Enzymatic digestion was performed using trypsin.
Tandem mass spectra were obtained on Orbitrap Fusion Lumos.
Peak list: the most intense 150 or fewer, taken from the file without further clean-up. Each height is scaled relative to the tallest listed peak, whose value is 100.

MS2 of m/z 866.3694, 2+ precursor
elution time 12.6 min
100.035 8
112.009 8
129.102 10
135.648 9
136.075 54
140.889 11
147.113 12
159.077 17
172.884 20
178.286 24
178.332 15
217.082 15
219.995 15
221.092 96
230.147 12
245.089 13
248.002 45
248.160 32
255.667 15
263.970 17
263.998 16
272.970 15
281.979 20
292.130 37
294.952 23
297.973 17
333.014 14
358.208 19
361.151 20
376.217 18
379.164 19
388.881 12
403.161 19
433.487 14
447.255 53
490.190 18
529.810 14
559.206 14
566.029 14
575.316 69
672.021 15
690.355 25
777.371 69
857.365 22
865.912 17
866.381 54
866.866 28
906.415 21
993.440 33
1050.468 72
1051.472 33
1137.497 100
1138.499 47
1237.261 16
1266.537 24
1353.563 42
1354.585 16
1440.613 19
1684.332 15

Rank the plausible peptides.
- YGASSESGSESDGAAQTK - confident, 99%

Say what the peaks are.
147.113 (y(1)); 248.160 (y(2)); 376.217 (y(3)); 447.255 (y(4)); 575.316 (y(6)); 777.371 (y(8)); 906.415 (y(9)); 993.440 (y(10)); 1050.468 (y(11)); 1137.497 (y(12)); 1266.537 (y(13)); 1353.563 (y(14)); 1440.613 (y(15)); 221.092 (b(2)); 292.130 (b(3)); 379.164 (b(4)); 129.102 (y(1)-H2O); 230.147 (y(2)-H2O); 358.208 (y(3)-H2O); 361.151 (b(4)-H2O); 857.365 (prec-H2O++); 159.077 (internal AS); 217.082 (internal SE); 136.075 (immonium Y); 1051.472 (y(11) M+1); 1138.499 (y(12) M+1)